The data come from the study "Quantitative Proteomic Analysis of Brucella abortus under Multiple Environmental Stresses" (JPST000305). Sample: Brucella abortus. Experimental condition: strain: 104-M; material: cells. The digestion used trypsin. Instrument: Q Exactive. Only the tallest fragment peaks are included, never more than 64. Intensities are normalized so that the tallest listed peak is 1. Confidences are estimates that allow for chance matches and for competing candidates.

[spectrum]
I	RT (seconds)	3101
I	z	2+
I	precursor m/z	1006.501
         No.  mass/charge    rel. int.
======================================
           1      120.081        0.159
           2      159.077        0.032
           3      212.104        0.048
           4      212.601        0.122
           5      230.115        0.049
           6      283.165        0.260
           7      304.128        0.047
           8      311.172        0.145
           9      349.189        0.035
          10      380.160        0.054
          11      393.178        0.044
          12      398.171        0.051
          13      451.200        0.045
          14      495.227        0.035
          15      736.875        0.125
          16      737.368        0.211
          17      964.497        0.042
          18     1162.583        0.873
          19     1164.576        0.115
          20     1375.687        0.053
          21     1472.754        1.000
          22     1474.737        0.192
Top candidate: FYSAAPGGVPTQVAFSQER (confidence 90%)
Formula: C91H134N24O28
Monoisotopic mass: 2010.9799 Da
Explained intensity: 78%
Bonds covered: 6 of 18
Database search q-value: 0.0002
Source protein: Dihydroxy-acid dehydratase (ilvD, Q57FS2)
Protein positions: 377-395
Organism: Brucella abortus
Precursor neutral mass: 2010.987 Da
Order not fixed by the main ion series: F1-S3, G7-V9, P10-T11, Q12-V13, A14-R19
Ion assignments:
m/z 737.368: y_6
m/z 964.497: y_8
m/z 1162.583: y_10
m/z 1375.687: y_13
m/z 1472.754: y_14
m/z 736.875: y_14++
m/z 398.171: b_3
m/z 380.160: b_3-H2O
m/z 451.200: b_4-H2O
m/z 159.077: int SA
m/z 212.104: int PGG
m/z 230.115: int TQ
m/z 311.172: int PGGV
m/z 393.178: int YSAA
m/z 120.081: imm(F)